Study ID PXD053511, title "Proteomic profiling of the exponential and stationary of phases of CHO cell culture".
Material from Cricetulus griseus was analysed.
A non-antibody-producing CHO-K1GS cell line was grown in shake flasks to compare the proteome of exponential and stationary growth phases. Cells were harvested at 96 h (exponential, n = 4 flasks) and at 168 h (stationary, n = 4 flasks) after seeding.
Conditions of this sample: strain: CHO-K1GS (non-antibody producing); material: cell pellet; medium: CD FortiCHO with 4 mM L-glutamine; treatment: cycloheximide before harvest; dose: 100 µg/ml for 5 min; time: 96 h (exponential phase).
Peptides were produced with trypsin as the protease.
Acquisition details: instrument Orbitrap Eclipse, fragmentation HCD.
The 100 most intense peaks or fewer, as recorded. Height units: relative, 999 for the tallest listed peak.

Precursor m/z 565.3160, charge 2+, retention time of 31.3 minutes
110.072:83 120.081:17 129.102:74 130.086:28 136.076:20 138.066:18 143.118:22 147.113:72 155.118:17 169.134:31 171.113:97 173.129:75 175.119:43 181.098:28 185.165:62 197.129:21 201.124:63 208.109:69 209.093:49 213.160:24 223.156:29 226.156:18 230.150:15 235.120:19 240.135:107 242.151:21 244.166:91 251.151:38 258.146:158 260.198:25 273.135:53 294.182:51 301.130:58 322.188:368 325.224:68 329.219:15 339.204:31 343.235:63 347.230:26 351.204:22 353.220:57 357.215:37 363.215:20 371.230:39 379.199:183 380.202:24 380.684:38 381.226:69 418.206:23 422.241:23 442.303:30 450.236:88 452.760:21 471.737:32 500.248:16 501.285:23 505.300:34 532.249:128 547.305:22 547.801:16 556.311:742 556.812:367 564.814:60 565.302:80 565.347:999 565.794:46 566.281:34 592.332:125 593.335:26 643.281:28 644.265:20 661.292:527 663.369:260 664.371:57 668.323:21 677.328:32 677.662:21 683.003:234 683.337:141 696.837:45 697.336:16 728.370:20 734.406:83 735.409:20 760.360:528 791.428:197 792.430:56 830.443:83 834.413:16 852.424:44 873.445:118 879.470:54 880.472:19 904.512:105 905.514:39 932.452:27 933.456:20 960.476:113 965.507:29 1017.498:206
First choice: QPLGAASGTSLK
Reliability: very high
PTMs: none
Chemical formula: C48H84N14O17
Calculated monoisotopic mass: 1128.6139 Da
Error: +3.1 ppm
Explained intensity: 33%
Protein: Nuclear receptor coactivator 5 (Ncoa5, G3H8U6)
Residues: 383-394
Observed mass: 1128.617 Da
Annotation: 129.10 is y1-18 | 130.09 is y1-17 | 147.11 is y1 | 208.11 is b2-18 | 209.09 is b2-17 | 242.15 is int. LGA | 260.20 is y2 | 329.22 is y3-18 | 339.20 is b3 | 347.23 is y3 | 379.20 is b4-17 | 380.20 is b4-17 M+1 | 450.24 is b5-17 | 452.76 is y10^2+ | 501.29 is y11^2+ | 505.30 is y5 | 556.31 is precursor-18^2+ | 556.81 is precursor-18^2+ M+1 | 592.33 is y6 | 593.34 is y6 M+1 | 663.37 is y7 | 664.37 is y7 M+1 | 734.41 is y8 | 735.41 is y8 M+1 | 791.43 is y9 | 792.43 is y9 M+1 | 852.42 is b10-18 | 904.51 is y10 | 905.51 is y10 M+1 | 965.51 is b11-18
Probable second peptide in the scan: LGSLVENNER [z=2] - 171.11 is b2 | 175.12 is y1 | 258.15 is b3 | 371.23 is b4 | 418.21 is y3 | 532.25 is y4 | 661.29 is y5 | 760.36 is y6 | 873.45 is y7 | 960.48 is y8 | 1017.50 is y9